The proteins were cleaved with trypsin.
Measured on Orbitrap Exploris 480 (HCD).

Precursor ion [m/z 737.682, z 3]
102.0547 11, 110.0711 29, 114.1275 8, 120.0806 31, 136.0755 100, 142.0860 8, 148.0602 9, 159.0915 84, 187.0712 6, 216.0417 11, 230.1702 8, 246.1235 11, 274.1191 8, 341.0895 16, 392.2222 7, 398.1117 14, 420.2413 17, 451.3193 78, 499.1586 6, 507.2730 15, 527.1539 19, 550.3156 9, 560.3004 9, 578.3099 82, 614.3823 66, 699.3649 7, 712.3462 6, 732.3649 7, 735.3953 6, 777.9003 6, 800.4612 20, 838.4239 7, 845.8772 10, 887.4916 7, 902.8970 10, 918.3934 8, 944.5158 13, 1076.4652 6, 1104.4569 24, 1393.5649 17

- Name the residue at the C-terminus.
  Residue: lysine (K).

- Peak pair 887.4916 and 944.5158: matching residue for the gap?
  The gap amounts to 57.0242; the matching residue is glycine (G) at residue mass 57.0215.

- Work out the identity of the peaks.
  451.3193	y1
614.3823	y2
800.4612	y3
887.4916	y4
944.5158	y5
420.2413	b1
507.2730	b2
578.3099	b3
918.3934	b5
1104.4569	b7
392.2222	y3-NH3++
560.3004	b3-H2O
1393.5649	b10-H2O
550.3156	a3
1076.4652	a7
187.0712	int. GE
246.1235	int. SW-CO
274.1191	int. SW
341.0895	int. PY[Phospho]
398.1117	int. PY[Phospho]G
499.1586	int. SAPY[Phospho]
527.1539	int. PY[Phospho]GE
102.0547	Imm-E
136.0755	Imm-Y
159.0915	Imm-W
216.0417	Imm-Y(ph)

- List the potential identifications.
  1. [TMTpro]-DSAPY[Phospho]GEYGSWYK[TMTpro] [98%]